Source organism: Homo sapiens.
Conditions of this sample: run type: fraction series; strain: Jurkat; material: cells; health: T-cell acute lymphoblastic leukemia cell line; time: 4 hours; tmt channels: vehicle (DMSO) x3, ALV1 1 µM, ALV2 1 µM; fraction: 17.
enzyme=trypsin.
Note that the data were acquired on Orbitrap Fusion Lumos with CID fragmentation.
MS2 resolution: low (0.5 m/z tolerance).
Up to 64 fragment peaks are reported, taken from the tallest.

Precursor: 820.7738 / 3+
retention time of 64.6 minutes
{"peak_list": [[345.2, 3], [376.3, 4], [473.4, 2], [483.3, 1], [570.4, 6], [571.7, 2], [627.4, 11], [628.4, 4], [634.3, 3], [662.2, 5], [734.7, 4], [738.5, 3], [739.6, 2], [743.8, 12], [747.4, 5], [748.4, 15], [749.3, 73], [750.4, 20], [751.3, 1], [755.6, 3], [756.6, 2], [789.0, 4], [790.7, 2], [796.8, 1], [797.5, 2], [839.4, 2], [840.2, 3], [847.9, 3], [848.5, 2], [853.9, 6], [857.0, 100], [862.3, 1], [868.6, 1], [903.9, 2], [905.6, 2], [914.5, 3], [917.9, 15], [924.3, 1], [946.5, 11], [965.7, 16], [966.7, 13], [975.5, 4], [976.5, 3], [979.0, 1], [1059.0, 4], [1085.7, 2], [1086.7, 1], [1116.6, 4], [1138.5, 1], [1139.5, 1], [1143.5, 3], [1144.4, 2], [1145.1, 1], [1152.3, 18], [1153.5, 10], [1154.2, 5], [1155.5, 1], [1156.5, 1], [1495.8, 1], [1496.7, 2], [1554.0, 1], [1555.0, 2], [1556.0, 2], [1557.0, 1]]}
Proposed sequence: (+229.16)-DC(+57.02)EDPEYK(+229.16)PLQGPPK(+229.16)
Assignment confidence: almost certain
Modifications: a TMT 6/10/11-plex tag on the N-terminus, carbamidomethylation on C2, a TMT 6/10/11-plex tag on K8 and a TMT 6/10/11-plex tag on K15; Chemical formula: C101[13C]12H177N22[15N]3O33S; Calculated monoisotopic mass: 2459.2975 Da; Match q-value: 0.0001; Precursor neutral mass: 2459.300 Da
Fragment annotation:
ion	m/z
y11^2+	857.0
b4	749.3
b4 isotope	750.4
y7	965.7
b11^2+	917.9
b8^2+	748.4
y9^2+	743.8
b12^2+	946.5
y4	627.4
y3	570.4
y8^2+	662.2
b6	975.5
y4 isotope	628.4
y1	376.3
y5	755.6
b3	634.3
y5-NH3	738.5
b1	345.2
b6 isotope	976.5
y5-NH3 isotope	739.6
y5 isotope	756.6
b7	1138.5
b8	1495.8
b7 isotope	1139.5